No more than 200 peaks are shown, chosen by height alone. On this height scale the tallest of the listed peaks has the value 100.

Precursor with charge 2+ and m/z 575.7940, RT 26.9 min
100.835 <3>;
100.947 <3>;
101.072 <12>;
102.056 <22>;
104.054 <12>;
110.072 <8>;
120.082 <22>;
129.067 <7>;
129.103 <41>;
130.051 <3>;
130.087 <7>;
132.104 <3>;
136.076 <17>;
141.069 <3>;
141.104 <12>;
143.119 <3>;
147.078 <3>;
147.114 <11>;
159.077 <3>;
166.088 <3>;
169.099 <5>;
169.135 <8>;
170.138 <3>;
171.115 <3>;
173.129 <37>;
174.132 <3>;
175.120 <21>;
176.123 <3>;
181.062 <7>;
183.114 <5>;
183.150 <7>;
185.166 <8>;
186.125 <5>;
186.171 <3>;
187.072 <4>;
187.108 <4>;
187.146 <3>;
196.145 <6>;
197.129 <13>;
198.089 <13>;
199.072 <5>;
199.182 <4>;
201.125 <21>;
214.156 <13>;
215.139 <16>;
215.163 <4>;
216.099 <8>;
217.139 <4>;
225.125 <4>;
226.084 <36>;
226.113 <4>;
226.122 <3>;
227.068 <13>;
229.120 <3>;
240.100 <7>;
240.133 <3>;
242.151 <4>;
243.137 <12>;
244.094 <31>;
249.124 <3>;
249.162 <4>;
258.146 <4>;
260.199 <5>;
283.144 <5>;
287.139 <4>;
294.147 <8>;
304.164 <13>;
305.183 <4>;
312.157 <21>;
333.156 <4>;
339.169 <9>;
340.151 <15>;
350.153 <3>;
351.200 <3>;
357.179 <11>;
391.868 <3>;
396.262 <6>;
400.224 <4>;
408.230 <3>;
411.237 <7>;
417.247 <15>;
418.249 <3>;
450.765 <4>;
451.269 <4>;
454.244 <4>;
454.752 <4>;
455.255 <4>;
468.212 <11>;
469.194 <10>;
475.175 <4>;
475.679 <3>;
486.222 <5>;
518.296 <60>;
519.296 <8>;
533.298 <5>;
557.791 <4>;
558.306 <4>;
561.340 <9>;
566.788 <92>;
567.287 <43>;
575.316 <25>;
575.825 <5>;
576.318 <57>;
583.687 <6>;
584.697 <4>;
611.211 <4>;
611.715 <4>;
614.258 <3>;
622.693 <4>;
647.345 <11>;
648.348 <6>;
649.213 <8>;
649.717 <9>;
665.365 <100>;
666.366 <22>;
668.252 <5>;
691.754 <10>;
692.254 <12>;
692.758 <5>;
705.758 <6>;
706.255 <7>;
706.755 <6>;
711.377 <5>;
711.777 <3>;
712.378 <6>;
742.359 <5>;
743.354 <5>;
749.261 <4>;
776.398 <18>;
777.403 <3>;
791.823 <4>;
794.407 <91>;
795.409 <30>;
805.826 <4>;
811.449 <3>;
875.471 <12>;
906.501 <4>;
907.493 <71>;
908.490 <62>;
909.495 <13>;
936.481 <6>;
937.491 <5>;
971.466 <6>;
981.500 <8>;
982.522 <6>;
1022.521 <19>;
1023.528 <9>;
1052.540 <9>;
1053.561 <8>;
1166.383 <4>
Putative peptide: QDIEFTIER - very high
PTMs: none; Theoretical neutral mass: 1149.5666 Da; Backbone bonds with an ion: 8 of 8; Neutral mass: 1149.573 Da; Cleavage: one end was not made by the enzyme; Stretches of unproven order: none
Annotation:
| m/z | ion |
|---|---|
| 101.07 | a1+ |
| 102.06 | E immonium |
| 120.08 | F immonium |
| 175.12 | y1+ |
| 176.12 | y1+ 13C |
| 187.15 | int TI-CO |
| 197.13 | int TI-H2O |
| 201.13 | int DI-CO |
| 215.14 | int TI |
| 216.10 | a2+ |
| 225.13 | int IE-H2O |
| 226.08 | b2-H2O+ |
| 227.07 | b2-NH3+ |
| 229.12 | int DI |
| 243.14 | int IE |
| 244.09 | b2+ |
| 249.12 | int FT |
| 287.14 | y2-NH3+ |
| 304.16 | y2+ |
| 339.17 | b3-H2O+ |
| 340.15 | b3-NH3+ |
| 357.18 | b3+ |
| 400.22 | y3-NH3+ |
| 417.25 | y3+ |
| 418.25 | y3+ 13C |
| 468.21 | b4-H2O+ |
| 469.19 | b4-NH3+ |
| 486.22 | b4+ |
| 518.30 | y4+ |
| 519.30 | y4+ 13C |
| 566.79 | p-H2O++ |
| 567.29 | p-H2O++ 13C |
| 665.37 | y5+ |
| 666.37 | y5+ 13C |
| 776.40 | y6-H2O+ |
| 777.40 | y6-H2O+ 13C |
| 794.41 | y6+ |
| 795.41 | y6+ 13C |
| 907.49 | y7+ |
| 908.49 | y7+ 13C |
| 909.50 | y7+ 13C2 |
| 1022.52 | y8+ |
| 1023.53 | y8+ 13C |

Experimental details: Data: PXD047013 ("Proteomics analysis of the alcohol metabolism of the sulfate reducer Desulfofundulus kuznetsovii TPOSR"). Sample from Desulfofundulus sp. TPOSR. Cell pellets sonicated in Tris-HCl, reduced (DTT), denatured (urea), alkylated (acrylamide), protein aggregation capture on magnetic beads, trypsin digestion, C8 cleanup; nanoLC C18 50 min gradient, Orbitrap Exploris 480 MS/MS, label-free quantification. Conditions of this sample: strain: TPOSR (DSM 110707); genome: GCF_011393055.1; material: cells; treatment: methanol (20 mM) as electron donor; time: mid-exponential phase. Proteins were cut into peptides with trypsin. MS instrument: Orbitrap Exploris 480 | fragmentation: HCD.